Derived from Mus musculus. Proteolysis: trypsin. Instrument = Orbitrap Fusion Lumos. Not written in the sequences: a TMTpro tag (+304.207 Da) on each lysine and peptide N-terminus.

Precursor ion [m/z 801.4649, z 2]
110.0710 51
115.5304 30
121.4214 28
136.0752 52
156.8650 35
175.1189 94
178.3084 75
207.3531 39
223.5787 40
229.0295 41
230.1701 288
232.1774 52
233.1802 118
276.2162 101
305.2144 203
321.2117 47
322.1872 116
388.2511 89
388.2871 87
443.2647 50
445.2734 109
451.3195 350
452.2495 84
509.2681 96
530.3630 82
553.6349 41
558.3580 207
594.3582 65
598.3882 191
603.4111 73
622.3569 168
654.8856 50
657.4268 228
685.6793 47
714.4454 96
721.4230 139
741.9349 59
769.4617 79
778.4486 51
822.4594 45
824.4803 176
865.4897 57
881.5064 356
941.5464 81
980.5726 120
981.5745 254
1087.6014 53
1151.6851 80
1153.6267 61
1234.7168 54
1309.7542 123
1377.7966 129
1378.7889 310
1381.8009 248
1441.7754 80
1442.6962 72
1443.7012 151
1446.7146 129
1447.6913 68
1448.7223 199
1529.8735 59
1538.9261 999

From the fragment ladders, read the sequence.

Precursor m/z = 801.4649, charge = 2+, neutral mass = 1600.915 Da.

y series (read from the C-terminus; start 19.018, water plus a proton):
y1 451.3195: +432.3017 = K(+304.21)
y2 598.3882: +147.0687 = F
y4 824.4803: +226.0921 = a gap that could be E + P
y5 881.5064: +57.0261 = G
y6 980.5726: +99.0662 = V
Delta mass, final y ion to intact peptide (MH+): 621.35 = a gap (residues unknown)

b series from the N-terminal end, starting value H+ (1.007):
b1 452.2495: +451.2422 = M(+15.99) with the terminal +304.21
b2 509.2681: +57.0186 = G
b3 622.3569: +113.0888 = L/I
b4 721.4230: +99.0661 = V
b5 778.4486: +57.0256 = G

That gives M(+15.99)GLVG[226.0921 Da]FK; these steps do not settle the rest. Read L as L or I.

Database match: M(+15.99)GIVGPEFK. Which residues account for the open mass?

226.0921: PE, 226.095 by calculation
The whole peptide comes to 1600.914 Da, against 1600.915 measured.

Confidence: 99%
Ion assignments:
* 305.21 = intact tag
* 445.27 = b2-CH4SO
* 451.32 = y1
* 452.25 = b1
* 509.27 = b2
* 558.36 = b3-CH4SO
* 594.36 = a3
* 598.39 = y2
* 622.36 = b3
* 657.43 = b4-CH4SO
* 714.45 = b5-CH4SO
* 721.42 = b4
* 769.46 = prec-CH4SO²⁺
* 778.45 = b5
* 824.48 = y4
* 881.51 = y5
* 980.57 = y6